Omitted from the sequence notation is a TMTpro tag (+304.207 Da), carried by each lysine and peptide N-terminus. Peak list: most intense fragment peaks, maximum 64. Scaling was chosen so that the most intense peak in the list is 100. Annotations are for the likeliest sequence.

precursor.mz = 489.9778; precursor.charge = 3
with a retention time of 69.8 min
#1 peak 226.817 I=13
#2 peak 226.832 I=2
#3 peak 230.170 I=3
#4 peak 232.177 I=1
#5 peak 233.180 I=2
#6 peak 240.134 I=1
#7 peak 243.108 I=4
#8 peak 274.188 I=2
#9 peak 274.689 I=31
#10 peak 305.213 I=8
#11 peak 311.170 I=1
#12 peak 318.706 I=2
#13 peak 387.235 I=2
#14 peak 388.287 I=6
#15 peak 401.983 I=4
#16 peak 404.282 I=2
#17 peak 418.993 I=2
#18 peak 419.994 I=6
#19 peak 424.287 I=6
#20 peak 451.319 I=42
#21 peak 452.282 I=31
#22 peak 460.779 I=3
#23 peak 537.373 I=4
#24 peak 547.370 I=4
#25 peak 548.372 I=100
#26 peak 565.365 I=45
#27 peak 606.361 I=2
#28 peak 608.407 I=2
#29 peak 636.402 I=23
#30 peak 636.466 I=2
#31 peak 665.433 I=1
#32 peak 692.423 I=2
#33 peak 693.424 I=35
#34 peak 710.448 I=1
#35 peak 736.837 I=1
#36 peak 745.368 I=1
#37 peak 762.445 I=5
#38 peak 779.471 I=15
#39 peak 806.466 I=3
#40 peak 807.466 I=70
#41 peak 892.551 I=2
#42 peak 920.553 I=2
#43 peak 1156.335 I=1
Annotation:
| m/z | ion |
|---|---|
| 451.32 | y(1) +K |
| 548.37 | y(2) +P |
| 274.69 | y(2)²⁺ |
| 452.28 | b(1) +F |
| 565.37 | b(2) +I |
| 636.40 | b(3) +A |
| 693.42 | b(4) +G |
| 807.47 | b(5) +N |
| 920.55 | b(6) +I |
| 424.29 | a(1) |
| 537.37 | a(2) |
| 608.41 | a(3) |
| 665.43 | a(4) |
| 779.47 | a(5) |
| 892.55 | a(6) |
| 243.11 | internal AGN |
| 305.21 | whole tag |
Proposed sequence: FIAGNIPK (very strong)
Chemical formula: C57[13C]14H116N12[15N]4O16 | Share of listed intensity explained: 85% | Taxon: Bdellovibrio bacteriovorus | Neutral mass: 1466.912 Da | Residues the ladder does not order: none

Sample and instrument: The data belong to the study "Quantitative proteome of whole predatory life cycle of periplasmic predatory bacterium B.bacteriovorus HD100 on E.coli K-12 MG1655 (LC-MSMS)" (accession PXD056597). The origin of the sample is Bdellovibrio bacteriovorus HD100. Experimental condition: strain: HD100 and K-12 MG1655; material: cell pellet; genotype: wild type; medium: Ca/HEPES buffer. Proteolysis: trypsin. MS instrument: Orbitrap Fusion Lumos.